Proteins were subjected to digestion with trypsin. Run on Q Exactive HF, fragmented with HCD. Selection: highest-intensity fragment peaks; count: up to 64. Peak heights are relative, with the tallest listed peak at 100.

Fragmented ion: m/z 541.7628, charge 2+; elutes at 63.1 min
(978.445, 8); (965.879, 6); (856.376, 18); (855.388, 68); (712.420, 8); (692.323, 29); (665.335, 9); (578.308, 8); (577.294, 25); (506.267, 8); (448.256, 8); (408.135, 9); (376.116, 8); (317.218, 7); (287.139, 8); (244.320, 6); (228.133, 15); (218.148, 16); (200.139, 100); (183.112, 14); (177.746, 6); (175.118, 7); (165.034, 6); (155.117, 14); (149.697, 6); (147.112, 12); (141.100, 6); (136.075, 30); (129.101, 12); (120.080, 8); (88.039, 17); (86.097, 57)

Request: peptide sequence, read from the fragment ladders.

The precursor, m/z 541.7628 with charge state 2+, has neutral mass 1081.511 Da.

Here is the y series, read from the C-terminus and starting from water plus a proton (19.018):
y1 147.112: +128.094 = K
y2 218.148: +71.036 = A
y3 317.218: +99.070 = V
y4 448.256: +131.038 = M
y5 577.294: +129.038 = E
y6 692.323: +115.029 = D
y7 855.388: +163.065 = Y
From the final y ion to the whole peptide (MH+): 227.13 = a gap that could be A + R, or L/I + N, or Q + V

Partial sequence: [gap 227.13]YDEMVAK.

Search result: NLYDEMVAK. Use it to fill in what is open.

227.13 = NL (calculated 227.127)
Total: 1081.511 Da calculated, 1081.511 Da from the precursor.

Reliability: 99%
Peak identities: immonium L/I (86.10); immonium D (88.04); y1-H2O (129.10); immonium Y (136.08); y1 (147.11); a2 (200.14); y2 (218.15); b2 (228.13); y3 (317.22); int. DEM (376.12); int. YDE (408.14); y4 (448.26); y5 (577.29); y6 (692.32); y7 (855.39)